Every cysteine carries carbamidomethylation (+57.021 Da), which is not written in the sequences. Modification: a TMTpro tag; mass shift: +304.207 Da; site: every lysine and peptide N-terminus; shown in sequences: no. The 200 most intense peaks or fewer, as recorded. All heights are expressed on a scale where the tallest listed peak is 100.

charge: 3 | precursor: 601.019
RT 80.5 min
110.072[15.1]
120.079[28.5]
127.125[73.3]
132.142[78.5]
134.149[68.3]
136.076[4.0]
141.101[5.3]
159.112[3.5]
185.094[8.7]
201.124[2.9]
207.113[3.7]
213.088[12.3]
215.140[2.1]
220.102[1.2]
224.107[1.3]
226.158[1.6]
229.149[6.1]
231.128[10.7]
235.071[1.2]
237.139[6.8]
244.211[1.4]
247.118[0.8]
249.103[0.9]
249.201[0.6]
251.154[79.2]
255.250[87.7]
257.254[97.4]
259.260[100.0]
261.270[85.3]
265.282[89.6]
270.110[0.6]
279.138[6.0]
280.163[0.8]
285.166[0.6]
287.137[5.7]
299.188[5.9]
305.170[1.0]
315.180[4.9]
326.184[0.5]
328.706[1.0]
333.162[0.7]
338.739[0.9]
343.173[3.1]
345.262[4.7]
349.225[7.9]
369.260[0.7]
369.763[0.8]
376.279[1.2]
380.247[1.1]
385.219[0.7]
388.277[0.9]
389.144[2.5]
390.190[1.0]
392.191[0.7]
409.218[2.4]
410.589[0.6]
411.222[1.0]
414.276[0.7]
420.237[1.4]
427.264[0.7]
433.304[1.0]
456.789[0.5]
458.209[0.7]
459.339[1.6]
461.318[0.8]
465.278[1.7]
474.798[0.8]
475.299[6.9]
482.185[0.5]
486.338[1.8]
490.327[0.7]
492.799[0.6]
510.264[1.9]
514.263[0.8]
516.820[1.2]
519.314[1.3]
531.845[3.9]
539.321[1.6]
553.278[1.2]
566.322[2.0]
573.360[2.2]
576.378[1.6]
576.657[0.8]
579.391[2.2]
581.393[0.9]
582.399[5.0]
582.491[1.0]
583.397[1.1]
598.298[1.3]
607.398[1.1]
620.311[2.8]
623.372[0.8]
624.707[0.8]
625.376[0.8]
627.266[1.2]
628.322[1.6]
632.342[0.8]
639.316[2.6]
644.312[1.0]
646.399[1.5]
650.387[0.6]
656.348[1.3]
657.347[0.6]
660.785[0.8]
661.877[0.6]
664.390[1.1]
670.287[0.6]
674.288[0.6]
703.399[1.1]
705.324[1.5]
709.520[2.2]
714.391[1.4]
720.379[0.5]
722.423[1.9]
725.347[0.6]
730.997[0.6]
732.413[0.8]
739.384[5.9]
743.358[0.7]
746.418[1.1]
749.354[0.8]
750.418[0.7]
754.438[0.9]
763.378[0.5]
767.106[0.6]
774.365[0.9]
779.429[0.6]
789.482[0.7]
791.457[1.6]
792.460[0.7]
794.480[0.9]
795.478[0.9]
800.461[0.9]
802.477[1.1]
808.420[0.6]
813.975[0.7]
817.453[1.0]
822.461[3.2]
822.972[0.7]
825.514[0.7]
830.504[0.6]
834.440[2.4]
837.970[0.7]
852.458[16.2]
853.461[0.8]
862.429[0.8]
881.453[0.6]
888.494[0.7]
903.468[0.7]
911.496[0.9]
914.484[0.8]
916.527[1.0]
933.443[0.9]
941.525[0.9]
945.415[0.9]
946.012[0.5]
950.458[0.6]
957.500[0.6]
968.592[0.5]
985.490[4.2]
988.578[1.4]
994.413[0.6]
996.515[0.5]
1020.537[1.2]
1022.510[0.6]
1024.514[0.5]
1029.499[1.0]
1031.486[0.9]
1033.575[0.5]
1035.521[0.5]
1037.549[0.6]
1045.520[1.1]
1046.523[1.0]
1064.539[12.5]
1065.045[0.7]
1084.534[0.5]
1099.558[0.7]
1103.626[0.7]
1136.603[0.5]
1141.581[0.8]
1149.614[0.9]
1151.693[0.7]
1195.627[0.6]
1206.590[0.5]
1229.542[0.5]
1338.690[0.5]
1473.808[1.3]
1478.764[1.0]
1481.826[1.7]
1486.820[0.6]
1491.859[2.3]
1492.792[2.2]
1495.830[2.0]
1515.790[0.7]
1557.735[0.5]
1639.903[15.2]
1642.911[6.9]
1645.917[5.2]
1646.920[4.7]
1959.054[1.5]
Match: KPDITQTSFR
Match probability: 90%
Modified residues: only the fixed ones; Chemical formula: C68[13C]14H135N17[15N]4O23; Monoisotopic mass: 1800.0391 Da; Intensity explained: 27%; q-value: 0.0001; Precursor neutral mass: 1800.035 Da; Residues the ladder does not order: P2-D3, T5-Q6, S8-F9
Labelled peaks:
132.14: reporter ion
127.13: reporter ion
134.15: reporter ion
120.08: imm. F
852.46: y7
1064.54: y9
475.30: b3²⁺
739.38: y6
531.85: b4²⁺
620.31: y5-H2O
409.22: y3
834.44: y7-H2O
573.36: b5-H2O²⁺
709.52: a1
510.26: y4
646.40: b6²⁺
853.46: y7 iso1
813.98: b9²⁺
392.19: y3-NH3
369.26: b1²⁺
950.46: y8-NH3

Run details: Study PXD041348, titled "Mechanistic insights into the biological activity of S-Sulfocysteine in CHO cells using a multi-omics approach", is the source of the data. The sample derives from Cricetulus griseus. Recorded for this sample: run type: fraction series; strain: CHO-K1 GS; material: cells; extract: tryptic peptides, high pH reversed-phase fraction; fraction: fraction 4. Proteolysis: trypsin. Instrument | timsTOF Pro.